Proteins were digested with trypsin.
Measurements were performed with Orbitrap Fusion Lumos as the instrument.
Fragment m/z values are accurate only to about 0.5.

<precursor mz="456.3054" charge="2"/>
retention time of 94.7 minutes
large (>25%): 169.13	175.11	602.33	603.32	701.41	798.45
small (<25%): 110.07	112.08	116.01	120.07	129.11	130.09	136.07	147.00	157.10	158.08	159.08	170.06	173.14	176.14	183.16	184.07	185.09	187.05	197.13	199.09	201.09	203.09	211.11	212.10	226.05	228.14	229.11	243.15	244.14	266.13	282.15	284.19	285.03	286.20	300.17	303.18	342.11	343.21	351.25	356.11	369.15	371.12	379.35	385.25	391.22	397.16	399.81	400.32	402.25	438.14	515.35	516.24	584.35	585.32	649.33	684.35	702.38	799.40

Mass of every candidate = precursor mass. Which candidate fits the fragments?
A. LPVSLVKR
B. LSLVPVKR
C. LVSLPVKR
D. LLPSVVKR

Pick A, LPVSLVKR.

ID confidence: confident
Marked peaks: 175.11 -> y(1) +R; 303.18 -> y(2) +K; 402.25 -> y(3) +V; 515.35 -> y(4) +L; 602.33 -> y(5) +S; 701.41 -> y(6) +V; 798.45 -> y(7) +P; 399.81 -> y(7)++; 211.11 -> b(2) +LP; 397.16 -> b(4) +VS; 157.10 -> y(1)-H2O; 158.08 -> y(1)-NH3; 286.20 -> y(2)-NH3; 385.25 -> y(3)-NH3; 584.35 -> y(5)-H2O; 585.32 -> y(5)-NH3; 183.16 -> a(2); 282.15 -> a(3); 516.24 -> y(4) 13C; 603.32 -> y(5) 13C; 702.38 -> y(6) 13C; 799.40 -> y(7) 13C